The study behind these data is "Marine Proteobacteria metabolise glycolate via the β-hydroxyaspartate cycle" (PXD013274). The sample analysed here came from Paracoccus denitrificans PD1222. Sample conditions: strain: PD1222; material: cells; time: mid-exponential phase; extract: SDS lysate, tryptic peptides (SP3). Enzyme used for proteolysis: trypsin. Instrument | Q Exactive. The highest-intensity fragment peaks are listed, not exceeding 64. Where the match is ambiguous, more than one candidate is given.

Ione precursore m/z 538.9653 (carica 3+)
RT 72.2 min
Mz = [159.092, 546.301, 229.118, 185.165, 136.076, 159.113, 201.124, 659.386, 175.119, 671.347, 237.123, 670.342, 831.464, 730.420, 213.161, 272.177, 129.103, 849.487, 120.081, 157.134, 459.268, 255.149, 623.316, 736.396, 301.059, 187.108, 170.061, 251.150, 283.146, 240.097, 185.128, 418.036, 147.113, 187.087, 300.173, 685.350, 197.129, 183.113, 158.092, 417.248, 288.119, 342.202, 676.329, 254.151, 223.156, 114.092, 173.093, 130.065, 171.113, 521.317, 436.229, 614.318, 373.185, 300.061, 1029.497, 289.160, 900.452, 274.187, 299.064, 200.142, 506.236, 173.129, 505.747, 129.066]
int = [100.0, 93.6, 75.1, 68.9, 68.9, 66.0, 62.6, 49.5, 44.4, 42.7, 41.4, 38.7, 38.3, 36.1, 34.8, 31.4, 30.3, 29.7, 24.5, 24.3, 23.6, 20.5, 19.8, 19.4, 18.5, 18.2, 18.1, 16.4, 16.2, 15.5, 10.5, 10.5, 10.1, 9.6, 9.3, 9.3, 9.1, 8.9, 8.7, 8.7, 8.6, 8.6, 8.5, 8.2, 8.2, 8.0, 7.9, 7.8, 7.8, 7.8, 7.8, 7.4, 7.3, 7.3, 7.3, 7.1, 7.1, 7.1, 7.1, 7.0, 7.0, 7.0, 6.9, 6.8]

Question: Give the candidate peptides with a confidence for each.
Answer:
- VIGQSEAVTAISNAVR (0.99)

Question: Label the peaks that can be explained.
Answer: 175.12 y1, 274.19 y2, 459.27 y4, 546.30 y5, 659.39 y6, 730.42 y7, 831.46 y8, 213.16 b2, 614.32 b6, 685.35 b7, 158.09 y1-17, 185.17 a2, 288.12 internal SEA
Probably co-isolated: SVWLVEQTPHFGGR, 3+, precursor 538.28. Ions: 187.11 b2, 289.16 y3, 373.19 b3, 436.23 y4, 670.34 y6